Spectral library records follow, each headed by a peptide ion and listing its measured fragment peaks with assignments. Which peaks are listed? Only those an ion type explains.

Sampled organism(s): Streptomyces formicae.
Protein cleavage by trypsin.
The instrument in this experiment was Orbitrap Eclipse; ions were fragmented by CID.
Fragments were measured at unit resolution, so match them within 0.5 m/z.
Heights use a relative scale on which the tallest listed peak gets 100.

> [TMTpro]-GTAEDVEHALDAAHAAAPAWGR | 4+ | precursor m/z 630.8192
[1006.5, 10.5%] <b7>
[822.4, 5.3%] <y16 2+>
[800.5, 12.6%] <y8 iso1>
[799.4, 27.9%] <y8>
[792.9, 43.9%] <b13 2+>
[779.4, 8.2%] <b5 iso1>
[778.4, 19.0%] <b5>
[757.4, 13.0%] <b12 2+>
[729.4, 21.8%] <y7 iso1>
[728.4, 59.5%] <y7>
[721.9, 26.1%] <b11 2+>
[689.3, 10.8%] <y14 2+>
[663.4, 8.5%] <b4>
[658.4, 7.9%] <y6 iso1>
[657.3, 20.3%] <y6>
[653.8, 8.0%] <y13 2+>
[645.9, 44.1%] <b17 3+>
[607.8, 12.9%] <b9 2+>
[598.3, 52.1%] <b15 3+>
[587.3, 14.4%] <y5 iso1>
[586.3, 54.4%] <y5>
[581.9, 18.1%] <y17 3+>
[574.8, 100.0%] <b14 3+>
[572.3, 12.9%] <b8 2+>
[539.8, 18.7%] <y11 2+>
[505.8, 16.2%] <y15 3+>
[468.7, 11.0%] <y9 2+>
[418.3, 4.8%] <y3>
Probability: 0.99

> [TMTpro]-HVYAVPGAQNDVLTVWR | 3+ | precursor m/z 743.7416
[1355.7, 34.4%] <y12>
[1258.7, 6.1%] <y11>
[875.5, 52.6%] <b5 iso1>
[874.6, 93.9%] <b5>
[778.4, 7.3%] <b12 2+>
[775.5, 9.3%] <b4>
[728.9, 8.6%] <b11 2+>
[678.4, 100.0%] <y12 2+>
[561.3, 7.7%] <y4>
[541.4, 10.9%] <b2>
[442.3, 14.3%] <b1>
[437.8, 48.1%] <b5 2+>
[388.2, 63.7%] <b4 2+>
[361.2, 6.1%] <y2>
[352.7, 13.2%] <b3 2+>
Probability: 0.99

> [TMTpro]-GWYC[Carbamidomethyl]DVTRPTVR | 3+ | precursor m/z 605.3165
[987.5, 18.0%] <b5 iso1>
[986.4, 51.7%] <b5>
[820.4, 72.4%] <b11 2+>
[770.9, 13.0%] <b10 2+>
[671.8, 20.7%] <b8 2+>
[593.8, 28.0%] <b7 2+>
[548.4, 26.2%] <b2>
[472.3, 35.9%] <y4>
[414.8, 100.0%] <y7 2+>
Probability: 0.98